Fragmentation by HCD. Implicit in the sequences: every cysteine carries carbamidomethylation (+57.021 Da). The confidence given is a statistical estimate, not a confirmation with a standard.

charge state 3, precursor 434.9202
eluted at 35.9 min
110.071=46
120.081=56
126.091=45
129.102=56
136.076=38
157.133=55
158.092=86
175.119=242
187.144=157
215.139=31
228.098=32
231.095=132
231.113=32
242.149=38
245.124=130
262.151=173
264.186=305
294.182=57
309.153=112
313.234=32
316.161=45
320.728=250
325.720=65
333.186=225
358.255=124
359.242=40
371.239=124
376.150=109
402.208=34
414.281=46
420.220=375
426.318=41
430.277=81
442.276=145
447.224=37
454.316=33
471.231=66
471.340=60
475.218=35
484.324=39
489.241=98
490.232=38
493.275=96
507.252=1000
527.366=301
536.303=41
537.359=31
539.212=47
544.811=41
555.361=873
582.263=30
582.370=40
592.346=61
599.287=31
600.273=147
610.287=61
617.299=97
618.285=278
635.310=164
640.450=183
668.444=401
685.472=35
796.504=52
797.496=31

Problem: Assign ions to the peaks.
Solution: y1-NH3 (158.09), y1 (175.12), a2 (215.14), int. LQ (242.15), y2-NH3 (245.12), y2 (262.15), y6-H2O++ (309.15), y3-NH3 (316.16), y3 (333.19), y4-H2O (402.21), y4 (420.22), y5-H2O (489.24), y5 (507.25), y6-H2O (617.30), y6-NH3 (618.29), y6 (635.31)

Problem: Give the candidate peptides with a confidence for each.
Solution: ELKALLQSSASR
Confidence: 90%

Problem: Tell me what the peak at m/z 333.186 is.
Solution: At m/z 333.186: y3, corresponding to the last 3 residues (ASR), charge 1+.